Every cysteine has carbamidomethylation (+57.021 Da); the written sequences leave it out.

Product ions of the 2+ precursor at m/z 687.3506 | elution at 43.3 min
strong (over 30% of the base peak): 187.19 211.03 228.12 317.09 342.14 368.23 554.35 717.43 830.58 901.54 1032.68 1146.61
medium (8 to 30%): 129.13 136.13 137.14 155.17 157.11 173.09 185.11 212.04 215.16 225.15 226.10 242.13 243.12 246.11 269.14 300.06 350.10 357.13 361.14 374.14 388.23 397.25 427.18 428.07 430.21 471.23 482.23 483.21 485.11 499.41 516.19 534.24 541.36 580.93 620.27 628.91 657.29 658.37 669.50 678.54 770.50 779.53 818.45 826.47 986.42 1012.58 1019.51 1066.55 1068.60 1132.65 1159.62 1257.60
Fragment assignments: 155.17 is y1+ +K[Label:13C(6)15N(2)]; 269.14 is y3+ +GG; 368.23 is y4+ +V; 483.21 is y5+ +D; 554.35 is y6+ +A; 717.43 is y7+ +Y; 830.58 is y8+ +L; 901.54 is y9+ +A; 1032.68 is y10+ +M; 1146.61 is y11+ +N; 228.12 is b2+ +VQ; 342.14 is b3+ +N; 657.29 is b6+ +MAL; 1257.60 is y12-NH3+; 211.03 is b2-NH3+; 516.19 is a5+; 678.54 is prec-H2O++; 136.13 is imm(Y)
Best hit: VQNMALYADVGGK[Label:13C(6)15N(2)], probability 0.99
Mods: a heavy SILAC label on K13; Monoisotopic mass: 1372.6900 Da; Error: -2.5 ppm; Backbone bonds with an ion: 10 of 12; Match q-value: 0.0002; Organism: Homo sapiens; Order not fixed by the main ion series: V1-Q2

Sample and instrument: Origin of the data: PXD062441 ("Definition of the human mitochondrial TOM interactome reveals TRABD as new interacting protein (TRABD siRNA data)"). Species sampled: Homo sapiens. Proteins were proteolysed with trypsin. The instrument was Orbitrap Ascend, and the fragmentation method was HCD. Expect fragment mass errors of up to 0.5 m/z.